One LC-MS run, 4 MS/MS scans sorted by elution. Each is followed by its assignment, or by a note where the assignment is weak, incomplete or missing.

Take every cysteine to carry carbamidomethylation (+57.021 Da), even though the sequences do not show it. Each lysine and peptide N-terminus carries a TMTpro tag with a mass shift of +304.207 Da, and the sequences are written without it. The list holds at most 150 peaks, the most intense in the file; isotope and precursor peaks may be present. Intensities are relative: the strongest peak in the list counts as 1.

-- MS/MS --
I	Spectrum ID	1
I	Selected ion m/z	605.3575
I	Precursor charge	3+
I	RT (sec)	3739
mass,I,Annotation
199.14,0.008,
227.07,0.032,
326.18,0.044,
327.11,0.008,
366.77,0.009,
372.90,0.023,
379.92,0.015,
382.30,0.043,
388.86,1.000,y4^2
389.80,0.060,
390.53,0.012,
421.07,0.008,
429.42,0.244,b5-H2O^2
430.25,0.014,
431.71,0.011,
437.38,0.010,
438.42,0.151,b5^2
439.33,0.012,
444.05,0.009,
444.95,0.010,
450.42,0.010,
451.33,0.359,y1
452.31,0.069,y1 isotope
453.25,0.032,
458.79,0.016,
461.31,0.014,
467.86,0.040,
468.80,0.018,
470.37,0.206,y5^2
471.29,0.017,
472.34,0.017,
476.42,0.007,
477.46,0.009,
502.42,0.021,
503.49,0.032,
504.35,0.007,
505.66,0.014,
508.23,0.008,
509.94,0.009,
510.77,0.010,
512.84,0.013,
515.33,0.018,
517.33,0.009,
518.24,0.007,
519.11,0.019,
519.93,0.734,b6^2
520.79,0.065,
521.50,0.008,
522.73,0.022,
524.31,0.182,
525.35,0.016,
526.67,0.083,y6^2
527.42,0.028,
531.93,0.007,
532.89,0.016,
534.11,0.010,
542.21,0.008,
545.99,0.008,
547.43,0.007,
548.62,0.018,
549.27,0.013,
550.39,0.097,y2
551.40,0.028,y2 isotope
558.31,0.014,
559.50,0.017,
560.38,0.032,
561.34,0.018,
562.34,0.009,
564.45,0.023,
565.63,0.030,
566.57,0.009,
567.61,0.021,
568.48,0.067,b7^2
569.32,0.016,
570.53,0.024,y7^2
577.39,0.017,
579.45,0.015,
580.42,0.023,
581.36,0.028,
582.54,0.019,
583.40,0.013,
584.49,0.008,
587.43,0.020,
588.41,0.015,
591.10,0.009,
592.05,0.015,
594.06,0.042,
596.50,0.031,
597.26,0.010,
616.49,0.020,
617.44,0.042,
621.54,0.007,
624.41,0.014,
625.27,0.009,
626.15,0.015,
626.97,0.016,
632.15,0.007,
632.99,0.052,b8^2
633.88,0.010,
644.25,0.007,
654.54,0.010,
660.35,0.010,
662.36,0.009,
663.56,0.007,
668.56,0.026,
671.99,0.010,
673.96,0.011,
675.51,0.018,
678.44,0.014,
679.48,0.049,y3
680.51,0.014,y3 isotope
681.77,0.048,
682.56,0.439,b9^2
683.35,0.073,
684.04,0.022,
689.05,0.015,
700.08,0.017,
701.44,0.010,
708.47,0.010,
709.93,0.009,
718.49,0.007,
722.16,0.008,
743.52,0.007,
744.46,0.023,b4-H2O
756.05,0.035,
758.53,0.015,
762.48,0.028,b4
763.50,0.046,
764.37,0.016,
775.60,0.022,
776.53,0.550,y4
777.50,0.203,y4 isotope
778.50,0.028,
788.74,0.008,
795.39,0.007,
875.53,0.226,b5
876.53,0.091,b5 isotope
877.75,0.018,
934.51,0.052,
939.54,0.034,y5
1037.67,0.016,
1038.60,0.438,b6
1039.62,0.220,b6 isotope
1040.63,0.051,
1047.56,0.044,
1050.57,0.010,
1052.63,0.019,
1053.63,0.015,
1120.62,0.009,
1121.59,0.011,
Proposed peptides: {"EQISLYPEVK": "99%"}
Precursor mass error: +1.3 ppm

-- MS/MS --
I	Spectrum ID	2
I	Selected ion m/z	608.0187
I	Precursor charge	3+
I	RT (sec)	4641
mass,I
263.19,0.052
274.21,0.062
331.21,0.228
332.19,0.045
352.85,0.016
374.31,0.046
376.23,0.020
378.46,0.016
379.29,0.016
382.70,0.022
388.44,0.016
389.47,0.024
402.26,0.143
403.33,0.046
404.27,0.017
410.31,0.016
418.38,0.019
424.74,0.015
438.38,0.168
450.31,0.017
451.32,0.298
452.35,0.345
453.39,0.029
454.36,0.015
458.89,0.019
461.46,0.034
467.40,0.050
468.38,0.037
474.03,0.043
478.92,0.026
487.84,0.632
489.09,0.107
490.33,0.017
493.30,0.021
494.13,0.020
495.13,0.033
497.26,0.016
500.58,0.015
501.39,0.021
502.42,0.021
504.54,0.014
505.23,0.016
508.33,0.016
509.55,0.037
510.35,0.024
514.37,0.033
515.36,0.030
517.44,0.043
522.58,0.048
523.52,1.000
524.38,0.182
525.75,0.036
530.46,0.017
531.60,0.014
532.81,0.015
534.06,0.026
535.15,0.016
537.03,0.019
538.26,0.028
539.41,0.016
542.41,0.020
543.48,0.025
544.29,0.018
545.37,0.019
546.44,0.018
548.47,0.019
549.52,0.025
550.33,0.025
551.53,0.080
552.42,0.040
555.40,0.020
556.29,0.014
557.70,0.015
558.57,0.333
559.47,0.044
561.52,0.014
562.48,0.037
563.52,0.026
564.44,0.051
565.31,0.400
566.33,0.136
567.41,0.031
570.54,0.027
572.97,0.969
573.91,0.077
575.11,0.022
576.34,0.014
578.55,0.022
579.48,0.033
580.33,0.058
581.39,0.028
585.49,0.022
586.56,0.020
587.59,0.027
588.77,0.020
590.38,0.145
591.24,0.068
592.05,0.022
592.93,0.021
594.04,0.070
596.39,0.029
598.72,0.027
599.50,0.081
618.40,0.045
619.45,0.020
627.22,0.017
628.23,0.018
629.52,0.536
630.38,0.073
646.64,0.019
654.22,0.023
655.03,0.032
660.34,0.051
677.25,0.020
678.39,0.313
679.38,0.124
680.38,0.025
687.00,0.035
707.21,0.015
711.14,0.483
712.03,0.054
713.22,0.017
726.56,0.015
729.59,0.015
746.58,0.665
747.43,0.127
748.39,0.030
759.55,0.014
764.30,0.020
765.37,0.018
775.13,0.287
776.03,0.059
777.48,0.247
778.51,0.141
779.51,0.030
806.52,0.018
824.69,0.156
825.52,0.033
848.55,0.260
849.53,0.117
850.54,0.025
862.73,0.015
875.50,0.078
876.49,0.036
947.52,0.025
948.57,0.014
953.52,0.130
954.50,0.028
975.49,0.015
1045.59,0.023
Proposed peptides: no peptide assigned

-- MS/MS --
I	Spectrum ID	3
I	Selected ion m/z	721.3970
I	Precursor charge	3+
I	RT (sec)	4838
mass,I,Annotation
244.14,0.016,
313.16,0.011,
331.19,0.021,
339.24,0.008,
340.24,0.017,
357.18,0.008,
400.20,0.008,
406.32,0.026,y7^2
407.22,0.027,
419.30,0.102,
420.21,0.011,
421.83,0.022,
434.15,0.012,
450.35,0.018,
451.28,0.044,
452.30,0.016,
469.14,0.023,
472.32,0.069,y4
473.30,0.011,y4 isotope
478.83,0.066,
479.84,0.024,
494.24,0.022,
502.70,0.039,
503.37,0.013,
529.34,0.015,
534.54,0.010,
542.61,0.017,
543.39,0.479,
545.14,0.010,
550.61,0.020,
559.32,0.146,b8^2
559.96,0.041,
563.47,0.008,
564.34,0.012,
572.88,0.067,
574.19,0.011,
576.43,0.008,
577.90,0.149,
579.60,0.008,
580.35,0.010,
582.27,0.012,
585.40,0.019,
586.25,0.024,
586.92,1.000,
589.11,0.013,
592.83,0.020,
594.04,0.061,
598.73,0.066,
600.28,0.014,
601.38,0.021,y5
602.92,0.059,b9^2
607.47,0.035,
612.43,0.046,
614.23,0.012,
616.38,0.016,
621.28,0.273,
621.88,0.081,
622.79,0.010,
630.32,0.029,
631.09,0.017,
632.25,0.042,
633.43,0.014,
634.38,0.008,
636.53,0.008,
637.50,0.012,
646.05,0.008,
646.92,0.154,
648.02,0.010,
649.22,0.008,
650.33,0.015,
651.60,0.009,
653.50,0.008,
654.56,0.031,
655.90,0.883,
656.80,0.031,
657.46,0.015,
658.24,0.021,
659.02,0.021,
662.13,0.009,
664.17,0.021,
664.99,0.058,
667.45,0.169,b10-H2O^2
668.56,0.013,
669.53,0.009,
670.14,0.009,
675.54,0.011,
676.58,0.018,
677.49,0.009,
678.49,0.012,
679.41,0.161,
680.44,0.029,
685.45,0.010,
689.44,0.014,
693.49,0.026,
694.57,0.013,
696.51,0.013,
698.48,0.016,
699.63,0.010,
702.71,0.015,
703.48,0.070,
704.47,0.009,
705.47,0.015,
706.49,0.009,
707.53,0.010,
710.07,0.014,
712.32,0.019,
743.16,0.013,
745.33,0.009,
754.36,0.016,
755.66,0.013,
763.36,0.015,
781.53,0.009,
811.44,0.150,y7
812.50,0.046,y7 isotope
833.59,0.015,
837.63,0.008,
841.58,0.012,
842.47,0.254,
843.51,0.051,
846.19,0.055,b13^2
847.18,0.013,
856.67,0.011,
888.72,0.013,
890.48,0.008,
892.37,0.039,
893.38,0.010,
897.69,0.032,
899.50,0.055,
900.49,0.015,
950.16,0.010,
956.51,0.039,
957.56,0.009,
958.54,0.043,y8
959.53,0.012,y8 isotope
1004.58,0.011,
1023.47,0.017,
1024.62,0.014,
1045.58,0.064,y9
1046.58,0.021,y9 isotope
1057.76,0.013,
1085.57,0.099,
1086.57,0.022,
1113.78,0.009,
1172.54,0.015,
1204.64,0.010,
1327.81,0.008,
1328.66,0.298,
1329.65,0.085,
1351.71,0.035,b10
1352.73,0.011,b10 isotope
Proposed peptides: {"SLAEANNLSFPLEPLSR": "70%"}

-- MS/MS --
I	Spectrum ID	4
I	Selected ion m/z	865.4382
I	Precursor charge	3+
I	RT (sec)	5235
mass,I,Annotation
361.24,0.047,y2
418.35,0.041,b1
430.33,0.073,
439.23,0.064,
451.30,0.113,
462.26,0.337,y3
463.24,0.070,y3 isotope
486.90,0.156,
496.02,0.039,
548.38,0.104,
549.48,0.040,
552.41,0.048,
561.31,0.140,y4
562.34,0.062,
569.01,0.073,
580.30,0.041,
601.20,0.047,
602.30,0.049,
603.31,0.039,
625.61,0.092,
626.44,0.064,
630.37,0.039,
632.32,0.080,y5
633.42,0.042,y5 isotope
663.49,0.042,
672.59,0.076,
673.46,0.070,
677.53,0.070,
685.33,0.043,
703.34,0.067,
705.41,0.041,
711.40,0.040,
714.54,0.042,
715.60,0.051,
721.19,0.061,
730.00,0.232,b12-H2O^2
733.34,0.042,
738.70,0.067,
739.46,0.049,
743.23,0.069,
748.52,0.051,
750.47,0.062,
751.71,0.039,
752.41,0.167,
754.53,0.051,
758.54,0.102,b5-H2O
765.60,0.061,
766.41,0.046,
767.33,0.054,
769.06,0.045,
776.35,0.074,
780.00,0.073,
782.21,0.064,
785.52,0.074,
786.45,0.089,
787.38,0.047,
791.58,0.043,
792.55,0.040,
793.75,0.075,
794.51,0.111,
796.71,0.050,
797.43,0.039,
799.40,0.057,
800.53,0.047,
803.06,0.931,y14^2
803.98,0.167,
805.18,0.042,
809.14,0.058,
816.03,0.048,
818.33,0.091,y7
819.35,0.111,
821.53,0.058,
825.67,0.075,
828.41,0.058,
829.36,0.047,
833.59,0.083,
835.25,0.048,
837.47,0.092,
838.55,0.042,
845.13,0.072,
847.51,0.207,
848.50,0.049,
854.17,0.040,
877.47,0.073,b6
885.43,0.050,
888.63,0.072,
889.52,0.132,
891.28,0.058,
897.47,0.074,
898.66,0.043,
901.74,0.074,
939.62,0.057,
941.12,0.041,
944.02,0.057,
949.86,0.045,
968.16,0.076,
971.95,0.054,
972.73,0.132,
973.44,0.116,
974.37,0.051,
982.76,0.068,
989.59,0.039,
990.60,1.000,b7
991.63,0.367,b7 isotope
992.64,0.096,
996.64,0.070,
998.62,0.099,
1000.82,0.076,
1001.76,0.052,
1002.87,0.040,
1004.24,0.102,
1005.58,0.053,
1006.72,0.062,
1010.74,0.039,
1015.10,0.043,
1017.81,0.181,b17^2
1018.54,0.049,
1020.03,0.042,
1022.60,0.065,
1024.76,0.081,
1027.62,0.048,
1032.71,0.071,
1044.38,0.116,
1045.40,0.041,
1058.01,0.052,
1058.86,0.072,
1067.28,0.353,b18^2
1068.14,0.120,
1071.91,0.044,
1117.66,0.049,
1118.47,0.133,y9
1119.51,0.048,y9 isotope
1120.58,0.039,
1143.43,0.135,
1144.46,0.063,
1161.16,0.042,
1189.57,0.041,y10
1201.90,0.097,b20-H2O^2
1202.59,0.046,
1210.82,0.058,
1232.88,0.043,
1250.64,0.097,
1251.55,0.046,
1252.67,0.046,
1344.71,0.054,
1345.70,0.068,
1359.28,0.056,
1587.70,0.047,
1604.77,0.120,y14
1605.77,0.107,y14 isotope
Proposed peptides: {"LGSDVTLPCGTANWDAAVTWR": "99%"}
Precursor mass error: +0.3 ppm

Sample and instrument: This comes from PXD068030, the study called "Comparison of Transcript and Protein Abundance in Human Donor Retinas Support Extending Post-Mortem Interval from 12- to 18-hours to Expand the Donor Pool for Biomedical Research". organism=Homo sapiens. Recorded for this sample: material: retina (macular punch inferior to fovea); mixed in multiplex: post-mortem interval 12 h and 18 h, 7 donors; fraction: high pH fraction 27% acetonitrile. Enzyme used for proteolysis: trypsin. Measured on Orbitrap Eclipse (CID). Low-resolution MS/MS; allow 0.5 m/z on fragment masses.